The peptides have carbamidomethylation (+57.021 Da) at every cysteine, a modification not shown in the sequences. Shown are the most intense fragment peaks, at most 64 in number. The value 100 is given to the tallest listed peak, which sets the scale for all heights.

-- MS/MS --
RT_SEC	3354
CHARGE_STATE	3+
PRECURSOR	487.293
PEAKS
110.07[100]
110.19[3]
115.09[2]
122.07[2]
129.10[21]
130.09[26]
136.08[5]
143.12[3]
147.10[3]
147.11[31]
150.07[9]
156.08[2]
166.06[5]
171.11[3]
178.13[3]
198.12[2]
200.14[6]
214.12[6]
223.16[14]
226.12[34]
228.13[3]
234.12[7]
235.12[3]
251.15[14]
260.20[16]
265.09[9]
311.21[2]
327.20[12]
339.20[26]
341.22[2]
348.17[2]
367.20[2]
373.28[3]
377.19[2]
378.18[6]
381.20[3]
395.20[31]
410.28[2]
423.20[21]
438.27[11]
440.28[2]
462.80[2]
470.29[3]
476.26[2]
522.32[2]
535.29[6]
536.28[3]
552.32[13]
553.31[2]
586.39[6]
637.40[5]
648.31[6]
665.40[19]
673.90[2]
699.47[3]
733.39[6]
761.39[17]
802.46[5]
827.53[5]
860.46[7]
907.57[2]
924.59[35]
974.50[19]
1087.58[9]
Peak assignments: 147.11 (y1 +K) | 260.20 (y2 +L) | 373.28 (y3 +L) | 586.39 (y5 +VN) | 699.47 (y6 +I) | 827.53 (y7 +Q) | 924.59 (y8 +P) | 462.80 (y8 2+) | 673.90 (y12 2+) | 171.11 (b2 +IG) | 536.28 (b5 +DLH) | 761.39 (b7 +PQ) | 381.20 (b7 2+) | 1087.58 (b10 +IVN) | 129.10 (y1-H2O) | 130.09 (y1-NH3) | 470.29 (y4-NH3) | 907.57 (y8-NH3) | 535.29 (b10-H2O 2+) | 143.12 (a2) | 733.39 (a7) | 198.12 (int. PQ-CO) | 200.14 (int. NL-CO) | 214.12 (int. VN) | 223.16 (int. LH-CO) | 226.12 (int. PQ) | 228.13 (int. NL) | 235.12 (int. HP) | 251.15 (int. LH) | 327.20 (int. IVN) | 339.20 (int. PQI) | 341.22 (int. QIV) | 423.20 (int. GDLH) | 438.27 (int. PQIV) | 476.26 (int. LHPQ) | 665.40 (int. PQIVNL) | 110.07 (immonium H)
Best candidate: IGDLHPQIVNLLK
Certainty: confident, 98%
Monoisotopic mass: 1458.8558 Da | Share of listed intensity explained: 75% | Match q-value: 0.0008 | Protein match: Collagen alpha-3(VI) chain (COL6A3, P12111) | Residues: 1002-1014 | Taxon: Homo sapiens | Stretches of unproven order: D3-H5, V9-N10

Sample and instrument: This one is from Homo sapiens. The sample was digested using trypsin. The peptides were measured on LTQ Orbitrap Velos.